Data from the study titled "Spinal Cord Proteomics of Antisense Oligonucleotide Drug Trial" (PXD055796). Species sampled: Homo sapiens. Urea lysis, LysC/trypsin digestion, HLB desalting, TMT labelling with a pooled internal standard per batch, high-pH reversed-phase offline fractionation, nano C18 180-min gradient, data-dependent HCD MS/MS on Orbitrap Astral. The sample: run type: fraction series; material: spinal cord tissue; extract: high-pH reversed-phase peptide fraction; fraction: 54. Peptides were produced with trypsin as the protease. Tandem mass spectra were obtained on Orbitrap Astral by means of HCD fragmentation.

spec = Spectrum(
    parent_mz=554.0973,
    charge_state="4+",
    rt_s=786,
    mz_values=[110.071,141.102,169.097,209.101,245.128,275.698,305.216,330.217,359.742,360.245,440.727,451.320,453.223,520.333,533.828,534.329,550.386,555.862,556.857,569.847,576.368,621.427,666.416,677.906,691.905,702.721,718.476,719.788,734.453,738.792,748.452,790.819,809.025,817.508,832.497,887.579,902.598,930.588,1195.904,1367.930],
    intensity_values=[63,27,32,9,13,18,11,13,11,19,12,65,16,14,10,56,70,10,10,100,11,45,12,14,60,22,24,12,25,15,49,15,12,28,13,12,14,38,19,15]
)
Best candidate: [TMTpro]-SLALAGIHAPFLPAVK[TMTpro]
Match probability: 0.99
PTMs: a TMTpro tag on the N-terminus and a TMTpro tag on K16; Chemical formula: C93[13C]14H175N21[15N]4O24; Theoretical neutral mass: 2212.3593 Da; Mass error: +0.4 ppm; Explained intensity: 75%; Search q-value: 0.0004; Protein: BAI1-associated protein 3 (BAIAP3, O94812); Residues: 686-701; Observed mass: 2212.360 Da
Ions assigned:
451.320,y1
550.386,y2
275.698,y2++
621.427,y3
718.476,y4
359.742,y4++
576.368,b3
817.508,b6
930.588,b7
534.329,b8++
569.847,b9++
691.905,b11++
748.452,b12++
832.497,b14++
902.598,a7
141.102,int(AP-CO)
169.097,int(AP)
209.101,int(HA)
245.128,int(PF)
453.223,int(HAPF)
110.071,Imm-H
305.216,whole tag